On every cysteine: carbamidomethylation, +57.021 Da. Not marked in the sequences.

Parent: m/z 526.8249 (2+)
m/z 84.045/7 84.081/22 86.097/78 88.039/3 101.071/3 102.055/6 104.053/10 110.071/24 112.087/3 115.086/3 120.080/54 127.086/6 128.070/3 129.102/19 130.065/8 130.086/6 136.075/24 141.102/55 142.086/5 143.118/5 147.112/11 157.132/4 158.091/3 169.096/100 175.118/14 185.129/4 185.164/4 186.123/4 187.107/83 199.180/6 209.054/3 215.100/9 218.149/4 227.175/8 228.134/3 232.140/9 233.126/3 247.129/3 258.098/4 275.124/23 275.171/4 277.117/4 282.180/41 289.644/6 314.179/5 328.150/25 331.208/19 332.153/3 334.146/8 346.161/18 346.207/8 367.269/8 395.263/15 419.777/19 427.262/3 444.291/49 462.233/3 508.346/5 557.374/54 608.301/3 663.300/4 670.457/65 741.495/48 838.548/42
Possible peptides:
  DVPALLIVGR: very high, 99%
Modifications: none; Molecular formula: C48H85N13O13; Theoretical neutral mass: 1051.6390 Da; Mass error: -3.5 ppm; Matched intensity: 67%; Bond coverage: 8 of 9; From protein: Putative Universal stress protein UspA (Modular protein) (NITMOv2_0498, A0A0K2G7V8); Position in protein: 289-298; Protein's organism: Nitrospira moscoviensis; Neutral mass: 1051.635 Da; Order taken from the database: D1-V2
Ions assigned:
m/z 84.045/7[?] 84.081/22[?] 86.097/78[L/I immonium] 88.039/3[a(1)] 101.071/3[?] 102.055/6[?] 104.053/10[?] 110.071/24[?] 112.087/3[R-NH3 immonium] 115.086/3[?] 120.080/54[?] 127.086/6[?] 128.070/3[?] 129.102/19[?] 130.065/8[?] 130.086/6[?] 136.075/24[?] 141.102/55[int PA-CO] 142.086/5[?] 143.118/5[?] 147.112/11[?] 157.132/4[int AL-CO] 158.091/3[y(1)-NH3] 169.096/100[int PA] 175.118/14[y(1)] 185.129/4[int AL] 185.164/4[?] 186.123/4[?] 187.107/83[a(2)] 199.180/6[int LL-CO] 209.054/3[?] 215.100/9[b(2)] 218.149/4[?] 227.175/8[int LL] 228.134/3[?] 232.140/9[y(2)] 233.126/3[?] 247.129/3[?] 258.098/4[?] 275.124/23[?] 275.171/4[?] 277.117/4[?] 282.180/41[int PAL] 289.644/6[?] 314.179/5[y(3)-NH3] 328.150/25[?] 331.208/19[y(3)] 332.153/3[?] 334.146/8[?] 346.161/18[?] 346.207/8[?] 367.269/8[?] 395.263/15[int PALL] 419.777/19[y(8)^2] 427.262/3[y(4)-NH3] 444.291/49[y(4)] 462.233/3[?] 508.346/5[int PALLI] 557.374/54[y(5)] 608.301/3[?] 663.300/4[?] 670.457/65[y(6)] 741.495/48[y(7)] 838.548/42[y(8)]

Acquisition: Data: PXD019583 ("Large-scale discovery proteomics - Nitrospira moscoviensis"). Sample: Nitrospira moscoviensis. Conditions of this sample: run type: fraction series; strain: M-1; genome: NZ_CP011801.1; material: cells; medium: NOB mineral salts medium with nitrite; setting: membrane bioreactor, steady state; extract: soluble protein fraction, high pH reversed-phase fractionated; fraction: high pH fraction 6. Proteins were digested with trypsin. The peptides were measured on Q Exactive.